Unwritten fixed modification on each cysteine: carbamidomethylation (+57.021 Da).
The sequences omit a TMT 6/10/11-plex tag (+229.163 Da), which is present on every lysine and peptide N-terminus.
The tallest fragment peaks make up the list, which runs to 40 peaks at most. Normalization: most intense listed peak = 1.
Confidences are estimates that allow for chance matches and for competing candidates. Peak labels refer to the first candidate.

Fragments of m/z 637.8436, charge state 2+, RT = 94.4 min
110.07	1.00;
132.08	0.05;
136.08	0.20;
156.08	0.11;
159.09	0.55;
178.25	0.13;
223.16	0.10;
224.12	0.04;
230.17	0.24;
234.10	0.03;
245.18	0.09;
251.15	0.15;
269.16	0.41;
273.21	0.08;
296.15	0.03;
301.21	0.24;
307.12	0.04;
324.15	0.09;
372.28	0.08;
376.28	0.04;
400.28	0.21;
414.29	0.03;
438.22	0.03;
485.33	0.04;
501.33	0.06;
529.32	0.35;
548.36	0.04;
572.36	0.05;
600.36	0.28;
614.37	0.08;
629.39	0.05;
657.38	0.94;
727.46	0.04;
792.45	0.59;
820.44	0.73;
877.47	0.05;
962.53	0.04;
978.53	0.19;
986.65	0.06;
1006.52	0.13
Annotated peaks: 269.16 y_2; 301.21 b_1; 400.28 b_2; 529.32 b_3; 600.36 b_4; 657.38 b_5; 820.44 b_6; 1006.52 b_7; 251.15 y_2-H2O; 273.21 a_1; 372.28 a_2; 501.33 a_3; 572.36 a_4; 629.39 a_5; 792.45 a_6; 978.53 a_7; 296.15 internal WH-CO; 324.15 internal WH; 110.07 immonium H; 136.08 immonium Y; 159.09 immonium W; 230.17 tag ion
First choice: AVEAGYWHL
Chance of being right: 99%
PTMs: only the fixed ones; Formula: C58[13C]4H88N13[15N]O15; Precursor mass error: +5.4 ppm; Explained intensity: 86%; Bond coverage: 7 of 8; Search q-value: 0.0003; Measured neutral mass: 1273.673 Da; Cleavage: one end was not made by the enzyme; Residues the ladder does not order: H8-L9

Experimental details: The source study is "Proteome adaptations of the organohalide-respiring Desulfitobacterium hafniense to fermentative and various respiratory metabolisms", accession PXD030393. organism=Desulfitobacterium hafniense DCB-2. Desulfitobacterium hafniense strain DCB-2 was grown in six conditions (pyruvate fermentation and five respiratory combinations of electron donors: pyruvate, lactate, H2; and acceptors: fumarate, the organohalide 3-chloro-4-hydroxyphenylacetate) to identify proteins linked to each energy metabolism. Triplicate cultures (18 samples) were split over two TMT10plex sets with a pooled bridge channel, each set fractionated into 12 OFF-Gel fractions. The sample: strain: DCB-2; material: cells; extract: OFF-Gel peptide fraction; fraction: 05. enzyme=trypsin. The instrument in this experiment was Orbitrap Fusion Lumos; ions were fragmented by HCD.